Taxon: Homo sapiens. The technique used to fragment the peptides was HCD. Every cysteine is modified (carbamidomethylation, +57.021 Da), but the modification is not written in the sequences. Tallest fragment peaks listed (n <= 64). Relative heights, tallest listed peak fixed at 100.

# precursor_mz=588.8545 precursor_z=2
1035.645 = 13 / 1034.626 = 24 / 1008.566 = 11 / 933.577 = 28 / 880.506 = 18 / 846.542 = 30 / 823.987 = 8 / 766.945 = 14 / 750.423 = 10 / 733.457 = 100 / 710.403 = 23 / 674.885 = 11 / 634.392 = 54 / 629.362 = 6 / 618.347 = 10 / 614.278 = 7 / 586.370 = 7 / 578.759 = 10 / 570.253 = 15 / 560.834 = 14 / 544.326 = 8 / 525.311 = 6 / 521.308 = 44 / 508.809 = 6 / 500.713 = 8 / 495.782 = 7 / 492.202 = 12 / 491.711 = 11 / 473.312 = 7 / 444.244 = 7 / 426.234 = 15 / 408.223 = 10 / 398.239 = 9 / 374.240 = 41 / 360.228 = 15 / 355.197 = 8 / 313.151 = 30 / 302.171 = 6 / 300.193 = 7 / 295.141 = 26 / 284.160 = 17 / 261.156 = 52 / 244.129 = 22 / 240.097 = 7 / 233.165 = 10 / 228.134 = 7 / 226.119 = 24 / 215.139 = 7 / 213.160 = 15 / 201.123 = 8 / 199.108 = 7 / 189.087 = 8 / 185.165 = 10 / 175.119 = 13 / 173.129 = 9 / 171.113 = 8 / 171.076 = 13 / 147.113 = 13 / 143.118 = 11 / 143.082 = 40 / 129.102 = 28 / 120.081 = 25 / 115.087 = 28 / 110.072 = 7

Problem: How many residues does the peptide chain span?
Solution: Its length is 11 residues.

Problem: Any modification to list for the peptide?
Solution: No modification to report.

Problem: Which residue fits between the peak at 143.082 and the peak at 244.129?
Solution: The residue matching the gap of 101.047 is threonine (T), residue mass 101.048.

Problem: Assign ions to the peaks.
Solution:
y1: 147.113
y2: 261.156
y3: 374.240
y4: 521.308
y5: 634.392
y6: 733.457
y7: 846.542
y8: 933.577
y9: 1034.626
b2: 143.082
b3: 244.129
b5: 444.244
y1-18: 129.102
y9-18^2: 508.809
y10-18^2: 544.326
b3-18: 226.119
b4-18: 313.151
b5-18: 426.234
a2: 115.087
internal TS-18: 171.076
internal SI-28: 173.129
internal IV-28: 185.165
internal TS: 189.087
internal SI: 201.123
internal IV: 213.160
internal LN: 228.134
internal TSI-18: 284.160
internal SIV: 300.193
internal TSI: 302.171
internal VLF: 360.228
internal IVLF: 473.312
imm F: 120.081

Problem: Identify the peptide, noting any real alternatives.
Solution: AATSIVLFLNK
Reliability: 0.99

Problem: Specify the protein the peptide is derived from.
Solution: Guanine nucleotide-binding protein G(t) subunit alpha-2 (GNAT2, P19087), residues 260 to 270.

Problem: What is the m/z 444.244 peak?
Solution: The ion at m/z 444.244 is b5, corresponding to the first 5 residues (AATSI), charge 1+.